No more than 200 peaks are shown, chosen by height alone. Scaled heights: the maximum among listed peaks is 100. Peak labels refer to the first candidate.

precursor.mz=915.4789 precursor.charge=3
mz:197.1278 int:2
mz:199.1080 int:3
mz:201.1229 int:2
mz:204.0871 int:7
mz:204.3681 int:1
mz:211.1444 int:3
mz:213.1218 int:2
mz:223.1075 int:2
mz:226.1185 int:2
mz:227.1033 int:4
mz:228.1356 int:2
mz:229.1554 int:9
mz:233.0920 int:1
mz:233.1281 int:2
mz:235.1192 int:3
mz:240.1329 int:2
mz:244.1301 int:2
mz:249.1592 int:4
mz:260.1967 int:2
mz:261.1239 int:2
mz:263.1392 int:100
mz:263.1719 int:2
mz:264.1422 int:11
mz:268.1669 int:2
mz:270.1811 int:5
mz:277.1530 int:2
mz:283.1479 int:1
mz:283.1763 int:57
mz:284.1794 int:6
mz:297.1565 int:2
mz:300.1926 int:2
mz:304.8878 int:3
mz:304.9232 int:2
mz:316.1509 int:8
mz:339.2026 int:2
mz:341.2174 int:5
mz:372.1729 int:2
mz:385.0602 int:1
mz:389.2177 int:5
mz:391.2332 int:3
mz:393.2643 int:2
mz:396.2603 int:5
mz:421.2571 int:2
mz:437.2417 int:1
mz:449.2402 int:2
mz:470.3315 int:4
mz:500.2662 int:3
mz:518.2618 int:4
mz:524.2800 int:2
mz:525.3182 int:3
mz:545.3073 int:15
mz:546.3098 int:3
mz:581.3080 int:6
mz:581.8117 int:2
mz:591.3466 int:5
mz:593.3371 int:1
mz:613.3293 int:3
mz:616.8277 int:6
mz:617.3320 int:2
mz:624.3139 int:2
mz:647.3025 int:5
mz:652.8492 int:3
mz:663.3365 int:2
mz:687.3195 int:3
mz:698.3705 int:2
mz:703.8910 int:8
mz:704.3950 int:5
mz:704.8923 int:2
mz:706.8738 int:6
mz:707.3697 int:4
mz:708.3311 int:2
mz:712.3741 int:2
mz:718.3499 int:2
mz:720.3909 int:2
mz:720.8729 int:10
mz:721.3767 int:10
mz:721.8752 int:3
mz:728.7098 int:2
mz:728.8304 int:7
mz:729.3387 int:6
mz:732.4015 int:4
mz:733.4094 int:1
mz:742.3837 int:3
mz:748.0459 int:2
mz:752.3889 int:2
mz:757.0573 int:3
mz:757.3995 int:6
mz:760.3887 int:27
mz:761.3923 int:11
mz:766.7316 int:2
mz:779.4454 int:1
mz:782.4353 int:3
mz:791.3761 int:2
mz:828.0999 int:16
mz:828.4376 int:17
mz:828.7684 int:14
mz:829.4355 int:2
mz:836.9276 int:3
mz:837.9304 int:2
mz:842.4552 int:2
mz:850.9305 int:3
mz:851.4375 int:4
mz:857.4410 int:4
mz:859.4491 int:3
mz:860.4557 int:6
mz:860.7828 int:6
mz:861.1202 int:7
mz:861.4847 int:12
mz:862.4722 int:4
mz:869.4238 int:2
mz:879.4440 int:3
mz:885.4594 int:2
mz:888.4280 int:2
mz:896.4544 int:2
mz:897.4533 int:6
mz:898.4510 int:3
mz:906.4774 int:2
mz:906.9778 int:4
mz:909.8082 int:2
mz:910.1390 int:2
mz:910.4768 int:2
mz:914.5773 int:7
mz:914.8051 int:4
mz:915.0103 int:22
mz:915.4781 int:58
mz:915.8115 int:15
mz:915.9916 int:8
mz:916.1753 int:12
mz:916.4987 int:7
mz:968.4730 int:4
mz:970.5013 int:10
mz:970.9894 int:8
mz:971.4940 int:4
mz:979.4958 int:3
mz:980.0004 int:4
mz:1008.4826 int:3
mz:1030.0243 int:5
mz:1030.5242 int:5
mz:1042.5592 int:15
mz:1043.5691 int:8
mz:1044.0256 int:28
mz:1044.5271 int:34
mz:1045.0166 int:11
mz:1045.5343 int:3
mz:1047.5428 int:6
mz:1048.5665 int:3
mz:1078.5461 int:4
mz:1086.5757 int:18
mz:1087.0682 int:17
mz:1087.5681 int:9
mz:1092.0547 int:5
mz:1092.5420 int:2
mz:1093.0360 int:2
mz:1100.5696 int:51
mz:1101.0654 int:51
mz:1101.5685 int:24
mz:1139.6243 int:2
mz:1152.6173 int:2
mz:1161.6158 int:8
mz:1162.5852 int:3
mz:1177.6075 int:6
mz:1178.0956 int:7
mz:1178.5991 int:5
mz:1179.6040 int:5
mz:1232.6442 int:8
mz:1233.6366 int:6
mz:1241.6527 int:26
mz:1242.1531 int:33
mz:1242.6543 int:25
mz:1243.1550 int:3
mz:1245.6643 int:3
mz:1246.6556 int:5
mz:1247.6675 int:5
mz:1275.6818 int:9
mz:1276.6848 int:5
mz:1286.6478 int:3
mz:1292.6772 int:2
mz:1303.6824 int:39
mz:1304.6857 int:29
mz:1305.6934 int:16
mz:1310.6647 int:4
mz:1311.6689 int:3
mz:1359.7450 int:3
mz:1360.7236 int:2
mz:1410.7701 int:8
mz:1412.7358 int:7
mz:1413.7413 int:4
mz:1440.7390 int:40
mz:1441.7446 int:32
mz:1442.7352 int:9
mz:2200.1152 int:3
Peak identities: 263.1392 [y(2)], 391.2332 [y(3)], 545.3073 [y(5)], 652.8492 [y(11) 2+], 721.3767 [y(12) 2+], 861.1202 [y(22) 3+], 277.1530 [b(2)], 861.4847 [b(7)], 524.2800 [b(8) 2+], 1161.6158 [b(9)], 581.3080 [b(9) 2+], 1232.6442 [b(10)], 616.8277 [b(10) 2+], 1303.6824 [b(11)], 1440.7390 [b(12)], 720.8729 [b(12) 2+], 850.9305 [b(14) 2+], 979.4958 [b(16) 2+], 1044.0256 [b(17) 2+], 2200.1152 [b(18)], 1100.5696 [b(18) 2+], 1177.6075 [b(20) 2+], 1241.6527 [b(21) 2+], 712.3741 [y(12)-H2O 2+], 1286.6478 [b(11)-NH3], 760.3887 [b(13)-H2O 2+], 906.4774 [b(15)-NH3 2+], 970.5013 [b(16)-H2O 2+], 970.9894 [b(16)-NH3 2+], 1092.0547 [b(18)-NH3 2+], 249.1592 [a(2)], 1275.6818 [a(11)], 1412.7358 [a(12)], 909.8082 [precursor-NH3 3+], 915.4781 [precursor 3+], 201.1229 [int. SL], 211.1444 [int. LP], 233.1281 [int. PY-CO], 235.1192 [int. HP], 261.1239 [int. PY], 268.1669 [int. LPG], 283.1763 [int. PGK], 389.2177 [int. PYK], 396.2603 [int. LPGK], 518.2618 [int. PYKE], 647.3025 [int. PYKEE], 264.1422 [y(2) M+1], 284.1794 [int. PGK M+1], 546.3098 [y(5) M+1], 581.8117 [b(9) 2+ M+1], 617.3320 [b(10) 2+ M+1], 721.8752 [y(12) 2+ M+1], 851.4375 [b(14) 2+ M+1], 906.9778 [b(15)-NH3 2+ M+1], 910.1390 [precursor-NH3 3+ M+1], 910.4768 [precursor-NH3 3+ M+2], 915.8115 [precursor 3+ M+1], 971.4940 [b(16)-NH3 2+ M+1], 980.0004 [b(16) 2+ M+1], 1044.5271 [b(17) 2+ M+1], 1101.0654 [b(18) 2+ M+1], 1101.5685 [b(18) 2+ M+2], 1242.1531 [b(21) 2+ M+1], 1242.6543 [b(21) 2+ M+2], 1243.1550 [b(21) 2+ M+3], 1276.6848 [a(11) M+1], 1304.6857 [b(11) M+1], 1305.6934 [b(11) M+2], 1413.7413 [a(12) M+1], 1441.7446 [b(12) M+1]
Proposed peptides:
  YIVRSLEWNAAHPYKEELPGKPF (99%)
Modified residues: none
Molecular formula: C130H190N32O34
Monoisotopic mass: 2743.4122 Da
Intensity explained: 63%
From protein: Pupal cuticle protein Edg-78E (HERILL_LOCUS13155, A0A7R8V147)
Neutral mass: 2743.415 Da
Order not shown by the fragments: V3-E7, P13-Y14, K15-E16, P19-G20, P22-F23

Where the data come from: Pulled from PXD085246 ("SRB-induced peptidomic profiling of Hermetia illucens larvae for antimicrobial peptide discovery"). The biological material was derived from Hermetia illucens. The sample: material: whole larvae; time: fifth-instar larvae, 24 h after challenge; treatment: untreated control; extract: 8 M urea lysate, ultrafiltration filtrate (peptides). No protease digestion was performed before the peptides were measured. Setup: Q Exactive HF-X, HCD.